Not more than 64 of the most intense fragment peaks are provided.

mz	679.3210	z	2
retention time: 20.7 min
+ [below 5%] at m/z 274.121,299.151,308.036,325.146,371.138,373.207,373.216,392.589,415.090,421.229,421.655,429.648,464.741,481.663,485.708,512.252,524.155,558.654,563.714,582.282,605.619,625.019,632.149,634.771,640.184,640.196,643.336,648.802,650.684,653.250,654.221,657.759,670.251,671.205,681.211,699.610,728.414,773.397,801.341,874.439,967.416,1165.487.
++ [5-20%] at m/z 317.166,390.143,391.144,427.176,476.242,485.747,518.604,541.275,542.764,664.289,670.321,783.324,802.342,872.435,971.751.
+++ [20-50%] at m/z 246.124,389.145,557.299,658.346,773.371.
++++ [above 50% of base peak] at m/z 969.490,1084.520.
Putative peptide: C[Carbamidomethyl]LDPVDTPSPTR
ID confidence: secure
Modified residues: carbamidomethylation on C1 | Calculated mass: 1356.6344 Da | Intensity explained: 66% | Bonds covered: 7 of 11 | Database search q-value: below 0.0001 | Precursor neutral mass: 1356.627 Da | Order not fixed by the main ion series: C1-L2, P8-S9, P10-R12
Interpreted peaks: a2 at 246.124 | b2 at 274.121 | b3-H2O at 371.138 | y3 at 373.216 | b3 at 389.145 | int DPVD at 427.176 | y9-H2O++ at 476.242 | y10++ at 542.764 | y5 at 557.299 | y6 at 658.346 | y7 at 773.371 | b7-H2O at 783.324 | b7 at 801.341 | y8 at 872.435 | b9-H2O at 967.416 | y9 at 969.490 | y10 at 1084.520

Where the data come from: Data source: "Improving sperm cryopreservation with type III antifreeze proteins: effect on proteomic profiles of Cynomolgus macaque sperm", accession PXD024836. Sample details: organism: Macaca fascicularis; material: sperm. The digest was prepared with trypsin. Acquisition instrument: timsTOF Pro.